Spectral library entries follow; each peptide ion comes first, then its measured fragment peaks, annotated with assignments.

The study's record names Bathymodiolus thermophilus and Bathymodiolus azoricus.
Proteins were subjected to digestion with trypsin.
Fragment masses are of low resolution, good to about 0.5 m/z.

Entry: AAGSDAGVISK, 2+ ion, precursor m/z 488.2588
- 479.36[100] precursor-H2O^2
- 833.49[63] y9
- 834.42[27] y9 M+1
- 366.19[22]
- 470.28[19]
- 689.43[16] y7
- 574.36[15] y6
- 417.34[15] y9^2
- 347.48[12] y3
- 503.41[11] y5
- 402.29[10] b5
- 742.48[9] b9
- 234.24[8] y2
- 629.42[8] b8
- 408.51[8] y9-H2O^2
- 776.61[8] y8
- 453.38[6]
- 367.10[6]
- 575.44[6] y6 M+1
- 452.73[6]
- 244.20[5]
- 384.32[5] b5-H2O
- 731.50[5]
- 730.52[5]
- 777.55[4] y8 M+1
- 690.45[4] y7 M+1
- 471.39[4]
- 743.40[4] b9 M+1
- 287.25[4] b4
- 444.18[4]
- 473.22[4] b6
- 724.47[3] b9-H2O
- 815.55[3] y9-H2O
- 143.08[3] b2
- 455.41[3] b6-H2O
- 373.36[3]
- 348.37[3]
- 418.10[3]
- 630.49[3] b8 M+1
- 829.50[3] b10
Estimated confidence: confident

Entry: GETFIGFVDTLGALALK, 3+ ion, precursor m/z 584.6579
- 572.68[100] y6
- 573.42[35]
- 783.70[20] y15^2
- 567.52[12]
- 566.50[9]
- 525.36[8]
- 659.60[7] y13^2
- 548.28[7] b5
- 603.14[7] y12^2
- 568.47[7]
- 746.99[6] b15^2
- 515.48[5] y5
- 559.14[5]
- 500.85[4] y10^2
- 752.42[4] b7
- 516.37[4]
- 774.86[4]
- 784.66[4]
- 685.53[4] y7
- 549.46[4] b5 M+1
- 605.30[4] b6
- 901.74[3] y9
- 451.72[3]
- 794.60[3]
- 1067.54[3] b10
- 733.48[3]
- 574.52[3]
- 1049.62[3]
- 738.11[3]
- 594.20[3]
- 491.56[3]
- 417.29[3]
- 702.44[3]
- 1032.58[3]
- 517.09[3]
- 575.91[3]
- 610.93[2]
- 541.37[2]
- 393.76[2]
- 851.55[2] b8
Estimated confidence: confident

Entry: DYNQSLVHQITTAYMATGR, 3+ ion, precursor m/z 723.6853
- 712.01[100]
- 969.74[89] b17^2
- 698.41[65] y6
- 883.75[54] b15^2
- 919.15[52] b16^2
- 818.20[52] b14^2
- 971.48[43] y9
- 535.34[42] y5
- 946.18[34] y17^2
- 552.55[33]
- 650.63[32] b11^2
- 699.39[30] y6 M+1
- 985.78[29]
- 714.99[28]
- 705.61[28]
- 920.20[27]
- 404.33[26] y4
- 703.38[26] b6-H2O
- 809.12[25] b14-H2O^2
- 870.60[25] y8
- 825.20[25] y15^2
- 736.58[24] b13^2
- 692.06[23] b12-H2O^2
- 657.36[23]
- 970.50[23]
- 769.46[22] y7
- 599.97[21] b10^2
- 800.62[21]
- 877.62[19]
- 706.54[18]
- 976.58[18]
- 680.48[17]
- 986.58[17]
- 984.76[16]
- 713.45[16]
- 683.51[15]
- 910.30[15]
- 585.77[15]
- 570.26[15]
- 651.68[14]
Estimated confidence: confident

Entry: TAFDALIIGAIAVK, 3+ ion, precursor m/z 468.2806
- 558.39[100] y6
- 423.38[80] b8^2
- 732.45[65] b7
- 336.37[55] y7^2
- 671.53[46] y7
- 619.25[40] b6
- 451.92[30] b9^2
- 579.39[20] b12^2
- 733.52[17] b7 M+1
- 366.72[16] b7^2
- 615.85[16] y12^2
- 441.32[15]
- 450.26[14]
- 672.56[13] y7 M+1
- 367.32[12]
- 629.23[12] b13^2
- 440.28[12]
- 616.59[10]
- 559.47[10] y6 M+1
- 501.44[10] y5
- 620.30[9] b6 M+1
- 392.86[8] y8^2
- 543.91[8] b11^2
- 451.29[6]
- 459.08[6]
- 246.28[6] y2
- 430.36[5] y4
- 601.38[5] b6-H2O
- 487.44[5] b10^2
- 502.40[5]
- 365.50[4]
- 280.07[4]
- 419.18[4]
- 157.20[3]
- 714.54[3]
- 784.52[3] y8
- 360.31[3]
- 532.33[3]
- 427.37[3]
- 173.18[3] b2
Estimated confidence: confident